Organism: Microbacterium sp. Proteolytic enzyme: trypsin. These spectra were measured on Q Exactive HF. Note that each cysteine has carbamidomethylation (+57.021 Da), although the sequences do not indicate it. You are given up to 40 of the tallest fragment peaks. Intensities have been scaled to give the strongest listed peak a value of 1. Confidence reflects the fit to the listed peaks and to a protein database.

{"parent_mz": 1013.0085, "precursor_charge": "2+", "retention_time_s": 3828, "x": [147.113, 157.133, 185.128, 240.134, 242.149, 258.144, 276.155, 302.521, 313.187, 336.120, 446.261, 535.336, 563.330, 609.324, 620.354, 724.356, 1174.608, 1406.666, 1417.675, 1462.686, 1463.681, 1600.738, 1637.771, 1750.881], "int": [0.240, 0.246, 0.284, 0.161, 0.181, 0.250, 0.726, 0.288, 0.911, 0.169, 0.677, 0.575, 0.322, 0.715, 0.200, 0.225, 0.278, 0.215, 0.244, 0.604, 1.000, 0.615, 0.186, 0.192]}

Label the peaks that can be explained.
147.113 -> y1+; 276.155 -> y2+; 446.261 -> y4+; 609.324 -> y5+; 724.356 -> y6+; 1462.686 -> y13+; 185.128 -> b2+; 313.187 -> b3+; 563.330 -> b5+; 620.354 -> b6+; 258.144 -> y2-H2O+; 157.133 -> a2+; 535.336 -> a5+; 242.149 -> int(LQ); 336.120 -> int(DYG); 1463.681 -> y13+ M+1

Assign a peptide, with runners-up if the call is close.
ALQLHGGYGYLQDYGIEK
Reliability: confident, 99%

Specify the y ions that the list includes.
y1, y2, y4, y5, y6 and y13.

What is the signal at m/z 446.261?
m/z 446.261 is y4+: the last 4 residues (GIEK), charge 1+.

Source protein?
Acyl-CoA dehydrogenase (RSA3_14840, A0A147F497, Microbacterium testaceum), residues 346 to 363 (other genes whose proteins hold it: 6).

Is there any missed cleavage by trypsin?
The peptide contains none.